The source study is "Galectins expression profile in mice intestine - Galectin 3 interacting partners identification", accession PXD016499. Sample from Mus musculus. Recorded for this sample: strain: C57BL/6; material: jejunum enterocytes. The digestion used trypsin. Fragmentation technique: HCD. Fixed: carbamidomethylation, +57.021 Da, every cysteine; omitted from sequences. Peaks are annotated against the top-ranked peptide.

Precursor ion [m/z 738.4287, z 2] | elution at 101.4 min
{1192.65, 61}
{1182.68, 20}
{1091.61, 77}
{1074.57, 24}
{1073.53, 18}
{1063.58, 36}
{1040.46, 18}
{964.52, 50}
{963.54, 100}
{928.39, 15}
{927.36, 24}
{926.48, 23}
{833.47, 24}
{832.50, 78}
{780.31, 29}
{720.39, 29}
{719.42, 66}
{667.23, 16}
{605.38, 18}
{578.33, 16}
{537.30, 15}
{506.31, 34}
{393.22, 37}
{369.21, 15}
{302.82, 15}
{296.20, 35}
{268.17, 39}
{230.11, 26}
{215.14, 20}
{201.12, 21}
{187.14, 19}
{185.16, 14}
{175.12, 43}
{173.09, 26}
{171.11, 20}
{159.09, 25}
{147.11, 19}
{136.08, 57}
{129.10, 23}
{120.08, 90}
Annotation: y1 = 175.12 | b2 = 201.12 | b3-H2O = 296.20 | y6 = 720.39 | y7 = 833.47 | y8 = 964.52 | y9 = 1063.58
Best hit: LSLVVMLTTLTER, very high, 99%
Modifications: none
Explained intensity: 18%
Bond coverage: 6 of 12
Protein: Tyrosine-protein phosphatase non-receptor type 3 (Ptpn3, A2ALK8)
Protein's organism: Mus musculus
Residues whose order the peaks leave open: L1-S2, L3-V4, T8-E12
Likely interfering peptide: ATLTQMLNVIFAR (2+), giving b2 = 173.09 | y3 = 393.22 | y4 = 506.31 | y6 = 719.42 | y7 = 832.50 | y8 = 963.54 | y9 = 1091.61 | y10 = 1192.65